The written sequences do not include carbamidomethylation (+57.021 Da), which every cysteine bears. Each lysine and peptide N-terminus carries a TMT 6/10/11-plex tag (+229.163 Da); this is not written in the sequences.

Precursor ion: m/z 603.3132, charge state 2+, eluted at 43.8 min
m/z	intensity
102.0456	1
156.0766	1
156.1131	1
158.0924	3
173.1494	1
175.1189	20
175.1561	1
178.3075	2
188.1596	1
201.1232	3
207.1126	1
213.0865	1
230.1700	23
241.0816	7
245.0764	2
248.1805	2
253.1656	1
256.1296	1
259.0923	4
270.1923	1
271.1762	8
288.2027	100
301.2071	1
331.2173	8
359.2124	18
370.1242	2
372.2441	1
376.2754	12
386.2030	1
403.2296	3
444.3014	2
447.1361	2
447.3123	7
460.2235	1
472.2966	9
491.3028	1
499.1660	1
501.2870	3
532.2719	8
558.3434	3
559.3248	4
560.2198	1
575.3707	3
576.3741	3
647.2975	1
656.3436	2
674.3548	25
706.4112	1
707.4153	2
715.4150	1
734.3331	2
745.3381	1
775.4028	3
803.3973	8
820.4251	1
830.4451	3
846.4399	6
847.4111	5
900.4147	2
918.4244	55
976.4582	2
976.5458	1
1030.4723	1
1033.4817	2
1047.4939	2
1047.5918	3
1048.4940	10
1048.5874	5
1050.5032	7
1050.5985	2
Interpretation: ELSDEDIR (prob. 0.99)
Calculated monoisotopic mass: 1204.6138 Da
Explained intensity: 73%
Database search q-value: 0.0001
Measured neutral mass: 1204.612 Da
Order taken from the database: none
Matched peaks:
* 175.1189 = y1
* 288.2027 = y2
* 403.2296 = y3
* 532.2719 = y4
* 647.2975 = y5
* 734.3331 = y6
* 847.4111 = y7
* 359.2124 = b1
* 472.2966 = b2
* 559.3248 = b3
* 674.3548 = b4
* 803.3973 = b5
* 918.4244 = b6
* 158.0924 = y1-17
* 270.1923 = y2-18
* 271.1762 = y2-17
* 386.2030 = y3-17
* 656.3436 = b4-18
* 900.4147 = b6-18
* 331.2173 = a1
* 444.3014 = a2
* 775.4028 = a5
* 201.1232 = internal LS
* 245.0764 = internal DE
* 447.1361 = internal SDED
* 230.1700 = tag ion

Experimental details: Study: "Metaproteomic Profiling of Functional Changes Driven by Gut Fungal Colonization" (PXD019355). Derived from Mus musculus. Sample conditions: material: jejunal tissue. Enzymatic digestion was performed using trypsin. Instrument: Orbitrap Fusion Lumos (fragmentation by HCD).